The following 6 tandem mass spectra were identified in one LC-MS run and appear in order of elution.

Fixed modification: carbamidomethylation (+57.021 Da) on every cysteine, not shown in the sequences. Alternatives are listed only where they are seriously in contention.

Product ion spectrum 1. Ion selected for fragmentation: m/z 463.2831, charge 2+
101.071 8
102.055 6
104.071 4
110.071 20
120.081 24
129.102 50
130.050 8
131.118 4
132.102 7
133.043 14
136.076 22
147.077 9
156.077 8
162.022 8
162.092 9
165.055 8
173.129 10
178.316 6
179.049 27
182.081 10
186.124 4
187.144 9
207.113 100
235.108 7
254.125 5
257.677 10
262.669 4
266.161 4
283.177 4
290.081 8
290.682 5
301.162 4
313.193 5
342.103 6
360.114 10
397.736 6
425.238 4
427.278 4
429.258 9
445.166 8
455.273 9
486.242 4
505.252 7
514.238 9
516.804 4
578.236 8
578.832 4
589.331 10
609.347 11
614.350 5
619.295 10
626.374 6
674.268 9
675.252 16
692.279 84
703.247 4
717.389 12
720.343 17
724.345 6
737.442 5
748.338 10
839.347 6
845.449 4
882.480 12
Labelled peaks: 132.10 [y1], 455.27 [b4], 609.35 [b6], 737.44 [b7], 397.74 [b8^2+], 427.28 [a4], 101.07 [imm(Q)]
Proposed sequence: VRQAPGKGL (fairly high, 90%)
Formula: C40H72N14O11
Bonds covered: 4 of 8
Measured neutral mass: 924.552 Da

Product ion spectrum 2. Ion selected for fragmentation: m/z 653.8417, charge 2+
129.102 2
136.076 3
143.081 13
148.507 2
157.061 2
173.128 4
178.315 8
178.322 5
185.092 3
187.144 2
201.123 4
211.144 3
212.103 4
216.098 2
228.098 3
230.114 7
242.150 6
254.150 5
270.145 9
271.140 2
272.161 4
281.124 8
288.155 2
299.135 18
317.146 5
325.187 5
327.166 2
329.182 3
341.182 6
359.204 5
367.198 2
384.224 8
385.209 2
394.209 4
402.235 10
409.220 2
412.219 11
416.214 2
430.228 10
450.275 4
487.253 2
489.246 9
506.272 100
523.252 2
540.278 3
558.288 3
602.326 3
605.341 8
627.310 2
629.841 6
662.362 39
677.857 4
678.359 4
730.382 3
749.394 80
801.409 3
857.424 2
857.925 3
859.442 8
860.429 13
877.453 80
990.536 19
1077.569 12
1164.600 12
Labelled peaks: 409.22 [y3], 506.27 [y4], 605.34 [y5], 662.36 [y6], 749.39 [y7], 877.45 [y8], 990.54 [y9], 1077.57 [y10], 1164.60 [y11], 143.08 [b2], 230.11 [b3], 317.15 [b4], 430.23 [b5], 558.29 [b6], 801.41 [b9], 489.25 [y4-NH3], 859.44 [y8-H2O], 860.43 [y8-NH3], 212.10 [b3-H2O], 299.14 [b4-H2O], 412.22 [b5-H2O], 540.28 [b6-H2O], 627.31 [b7-H2O], 402.24 [a5], 173.13 [SL-CO internal], 185.09 [PS internal], 201.12 [SL internal], 216.10 [QS internal], 242.15 [LQ internal], 254.15 [GVP internal], 270.15 [SSL-H2O internal], 288.16 [SSL internal], 329.18 [SLQ internal], 341.18 [SGVP internal], 416.21 [SSLQ internal]
Proposed sequence: AASSLQSGVPSRF (high, 99%)
Formula: C56H91N17O19
Bonds covered: 9 of 12
Measured neutral mass: 1305.669 Da

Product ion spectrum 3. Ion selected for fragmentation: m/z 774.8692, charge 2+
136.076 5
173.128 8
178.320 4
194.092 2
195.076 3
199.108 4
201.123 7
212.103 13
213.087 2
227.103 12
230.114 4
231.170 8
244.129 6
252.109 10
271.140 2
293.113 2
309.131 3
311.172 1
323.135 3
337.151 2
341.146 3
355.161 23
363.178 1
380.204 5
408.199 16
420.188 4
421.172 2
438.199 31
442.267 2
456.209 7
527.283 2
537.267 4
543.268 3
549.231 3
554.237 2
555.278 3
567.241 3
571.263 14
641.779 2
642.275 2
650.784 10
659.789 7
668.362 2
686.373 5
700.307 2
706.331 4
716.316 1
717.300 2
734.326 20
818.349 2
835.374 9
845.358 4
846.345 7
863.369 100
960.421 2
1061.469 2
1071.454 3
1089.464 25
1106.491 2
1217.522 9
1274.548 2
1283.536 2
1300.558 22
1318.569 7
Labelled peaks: 231.17 [y2], 686.37 [y6], 252.11 [b2], 309.13 [b3], 408.20 [b4], 571.26 [b5], 734.33 [b6], 863.37 [b7], 960.42 [b8], 1089.46 [b9], 1217.52 [b10], 1318.57 [b11], 659.79 [b11^2+], 442.27 [y4-H2O], 668.36 [y6-H2O], 554.24 [b5-NH3], 716.32 [b6-H2O], 717.30 [b6-NH3], 845.36 [b7-H2O], 846.35 [b7-NH3], 1071.45 [b9-H2O], 1300.56 [b11-H2O], 650.78 [b11-H2O^2+], 380.20 [a4], 543.27 [a5], 706.33 [a6], 835.37 [a7], 1061.47 [a9], 173.13 [TV-CO internal], 199.11 [EP-CO internal], 201.12 [TV internal], 212.10 [QT-H2O internal], 227.10 [EP internal], 230.11 [QT internal], 271.14 [NGV internal], 293.11 [YE internal], 337.15 [PEQ-H2O internal], 355.16 [PEQ internal], 456.21 [PEQT internal], 555.28 [PEQTV internal], 136.08 [imm(Y)]
Proposed sequence: HNGVYYEPEQTVL (high, 99%)
Formula: C70H101N17O23
Bonds covered: 10 of 12
Measured neutral mass: 1547.724 Da

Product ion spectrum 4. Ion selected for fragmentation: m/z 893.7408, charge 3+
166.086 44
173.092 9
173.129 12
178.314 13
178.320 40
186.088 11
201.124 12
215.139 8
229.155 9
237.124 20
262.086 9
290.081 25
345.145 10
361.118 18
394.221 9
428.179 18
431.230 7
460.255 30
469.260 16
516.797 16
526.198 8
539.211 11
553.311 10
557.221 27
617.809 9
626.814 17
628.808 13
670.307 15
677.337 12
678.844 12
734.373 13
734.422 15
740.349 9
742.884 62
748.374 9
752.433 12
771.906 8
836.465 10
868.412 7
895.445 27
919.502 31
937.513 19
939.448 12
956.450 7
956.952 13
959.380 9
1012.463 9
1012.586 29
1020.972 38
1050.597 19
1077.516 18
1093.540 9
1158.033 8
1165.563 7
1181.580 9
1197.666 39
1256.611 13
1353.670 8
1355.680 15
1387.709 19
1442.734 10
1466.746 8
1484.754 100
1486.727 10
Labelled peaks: 166.09 [y1], 237.12 [y2], 526.20 [y4], 394.22 [b3], 748.37 [b6], 895.45 [b7], 1093.54 [b9], 1256.61 [b10], 628.81 [b10^2+], 1355.68 [b11], 956.45 [b16^2+], 1020.97 [b17^2+], 1077.52 [b18^2+], 1012.46 [b17-NH3^2+], 361.12 [CEA internal], 428.18 [PTND internal], 557.22 [PTNDE internal], 670.31 [PTNDEI internal], 956.95 [b16^2+ iso1]
Proposed sequence: KHQPQEFPTYVEPTNDEICEAF (high, 99%)
Formula: C119H171N29O40S
Bonds covered: 11 of 21
Measured neutral mass: 2678.201 Da
Looks chimeric with: GQPKAAPSVTLFPPSSEELQANKATL, charge 3, m/z 894.48; its peaks: 186.09 [b2], 553.31 [b6], 836.47 [b9], 937.51 [b10], 1050.60 [b11], 1197.67 [b12], 1387.71 [y13]

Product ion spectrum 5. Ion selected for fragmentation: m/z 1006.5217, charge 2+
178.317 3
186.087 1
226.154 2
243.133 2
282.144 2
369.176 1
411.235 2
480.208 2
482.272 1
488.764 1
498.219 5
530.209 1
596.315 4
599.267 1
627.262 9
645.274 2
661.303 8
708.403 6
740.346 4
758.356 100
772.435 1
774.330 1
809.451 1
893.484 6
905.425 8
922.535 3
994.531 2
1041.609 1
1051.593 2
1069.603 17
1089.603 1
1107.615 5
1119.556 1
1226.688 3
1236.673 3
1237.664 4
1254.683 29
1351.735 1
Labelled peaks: 661.30 [y6], 758.36 [y7], 905.43 [y8], 1119.56 [y10], 186.09 [b2], 411.24 [b4], 482.27 [b5], 596.32 [b6], 893.48 [b9], 994.53 [b10], 1107.62 [b11], 1254.68 [b12], 1351.74 [b13], 243.13 [y2-H2O], 740.35 [y7-H2O], 488.76 [b10-H2O^2+], 1089.60 [b11-H2O], 1236.67 [b12-H2O], 1237.66 [b12-NH3], 1226.69 [a12], 226.15 [PK internal], 282.14 [PPS internal], 369.18 [PPSS internal], 498.22 [PPSSE internal], 530.21 [PSSEE internal], 627.26 [PPSSEE internal]
Proposed sequence: GQPKANPTVTLFPPSSEEL (high, 99%)
Formula: C90H142N22O30
Bonds covered: 9 of 18
Measured neutral mass: 2011.029 Da

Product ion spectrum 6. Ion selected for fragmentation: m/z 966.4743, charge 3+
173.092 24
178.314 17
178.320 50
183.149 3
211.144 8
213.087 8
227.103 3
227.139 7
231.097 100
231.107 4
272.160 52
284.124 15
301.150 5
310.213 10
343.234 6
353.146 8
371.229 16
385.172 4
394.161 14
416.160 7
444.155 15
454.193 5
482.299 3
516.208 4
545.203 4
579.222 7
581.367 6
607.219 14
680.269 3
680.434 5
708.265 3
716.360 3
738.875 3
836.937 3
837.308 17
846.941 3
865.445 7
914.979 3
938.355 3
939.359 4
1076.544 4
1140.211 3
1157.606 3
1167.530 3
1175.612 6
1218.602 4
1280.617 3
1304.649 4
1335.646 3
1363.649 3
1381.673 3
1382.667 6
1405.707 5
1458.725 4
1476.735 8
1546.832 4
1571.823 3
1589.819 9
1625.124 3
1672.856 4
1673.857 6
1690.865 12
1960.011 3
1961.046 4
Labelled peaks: 231.10 [y2], 394.16 [y3], 837.31 [y7], 938.36 [y8], 173.09 [b2], 272.16 [b3], 371.23 [b4], 581.37 [b6], 680.43 [b7], 213.09 [y2-H2O], 607.22 [y5-H2O], 914.98 [b18-H2O^2+], 343.23 [a4], 183.15 [PL-CO internal], 211.14 [PL internal], 284.12 [PDA internal], 310.21 [VPL internal], 385.17 [TPDA internal], 444.16 [PDAC internal]
Proposed sequence: TAVVPLVYGGETKMVETALTPDACYPD (fairly high, 90%)
Formula: C128H201N29O43S2
Bonds covered: 9 of 26
Measured neutral mass: 2896.401 Da

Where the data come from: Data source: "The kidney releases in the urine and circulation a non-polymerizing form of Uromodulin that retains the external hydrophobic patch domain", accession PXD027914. Organism of origin: Homo sapiens. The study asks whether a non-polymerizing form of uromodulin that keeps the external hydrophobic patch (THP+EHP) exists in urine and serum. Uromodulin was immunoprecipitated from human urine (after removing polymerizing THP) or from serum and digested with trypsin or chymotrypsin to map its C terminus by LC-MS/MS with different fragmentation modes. Sample details: method: Orbitrap Fusion Lumos, chymotrypsin digest, EThcD. Digestion enzyme: chymotrypsin. Fragmentation mode: HCD.